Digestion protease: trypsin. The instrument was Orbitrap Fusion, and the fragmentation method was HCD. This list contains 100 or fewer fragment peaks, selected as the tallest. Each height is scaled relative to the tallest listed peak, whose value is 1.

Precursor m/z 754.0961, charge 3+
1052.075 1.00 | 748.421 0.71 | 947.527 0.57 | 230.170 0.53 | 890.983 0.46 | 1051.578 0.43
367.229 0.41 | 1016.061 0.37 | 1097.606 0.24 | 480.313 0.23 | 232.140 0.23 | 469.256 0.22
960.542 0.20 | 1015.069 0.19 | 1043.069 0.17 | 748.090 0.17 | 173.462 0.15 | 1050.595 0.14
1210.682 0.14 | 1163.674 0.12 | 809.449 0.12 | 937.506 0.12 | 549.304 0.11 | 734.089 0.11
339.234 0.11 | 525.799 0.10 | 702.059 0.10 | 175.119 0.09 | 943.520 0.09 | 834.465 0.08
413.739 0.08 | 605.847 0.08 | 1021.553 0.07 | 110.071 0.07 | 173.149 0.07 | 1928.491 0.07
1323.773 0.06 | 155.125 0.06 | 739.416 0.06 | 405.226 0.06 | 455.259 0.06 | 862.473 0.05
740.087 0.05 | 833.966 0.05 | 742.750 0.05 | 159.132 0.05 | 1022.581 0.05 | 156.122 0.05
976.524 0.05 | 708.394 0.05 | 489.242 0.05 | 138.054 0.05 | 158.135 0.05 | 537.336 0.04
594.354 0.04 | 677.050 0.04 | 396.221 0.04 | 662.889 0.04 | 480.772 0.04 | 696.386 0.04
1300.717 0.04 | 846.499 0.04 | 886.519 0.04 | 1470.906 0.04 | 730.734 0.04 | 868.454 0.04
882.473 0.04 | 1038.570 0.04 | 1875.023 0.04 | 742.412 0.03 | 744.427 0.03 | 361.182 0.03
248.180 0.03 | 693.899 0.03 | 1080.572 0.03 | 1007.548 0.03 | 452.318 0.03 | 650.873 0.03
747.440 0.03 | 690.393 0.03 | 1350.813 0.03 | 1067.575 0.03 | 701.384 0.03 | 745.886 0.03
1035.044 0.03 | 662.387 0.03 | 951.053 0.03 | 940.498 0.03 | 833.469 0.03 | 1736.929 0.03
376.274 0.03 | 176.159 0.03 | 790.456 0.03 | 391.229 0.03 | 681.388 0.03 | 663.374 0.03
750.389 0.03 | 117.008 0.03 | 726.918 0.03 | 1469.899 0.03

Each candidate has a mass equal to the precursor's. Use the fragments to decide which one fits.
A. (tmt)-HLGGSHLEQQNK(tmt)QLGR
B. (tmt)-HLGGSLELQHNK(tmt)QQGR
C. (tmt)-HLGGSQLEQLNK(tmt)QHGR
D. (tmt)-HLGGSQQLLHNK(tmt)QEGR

D. Tally of matched b and y ions: 13 for A, 15 for B, 16 for C and 32 for D.

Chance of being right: 0.99
Ion assignments: {"Imm-H": 110.071, "y1": 175.119, "intact tag": 230.170, "y2": 232.140, "a1": 339.234, "y3": 361.182, "b1": 367.229, "b6-H2O++": 396.221, "b6++": 405.226, "a2": 452.318, "b7++": 469.256, "b2": 480.313, "y6++": 480.772, "y4": 489.242, "b8++": 525.799, "b3": 537.336, "y7++": 549.304, "b4": 594.354, "y8++": 605.847, "b10++": 650.873, "y9++": 662.387, "y9++ M+1": 662.889, "b5-H2O": 663.374, "b5": 681.388, "precursor-H2O+++": 748.090, "precursor-NH3+++": 748.421, "b6": 809.449, "y12++": 833.966, "y12++ M+1": 834.465, "y5": 846.499, "y13++": 862.473, "y14-NH3++": 882.473, "b12++": 886.519, "y14++": 890.983, "b7": 937.506, "y6-NH3": 943.520, "y15++": 947.527, "y6": 960.542, "b14++": 1015.069, "b8": 1050.595, "y7-NH3": 1080.572, "y7": 1097.606, "b9": 1163.674, "y8": 1210.682, "y9": 1323.773}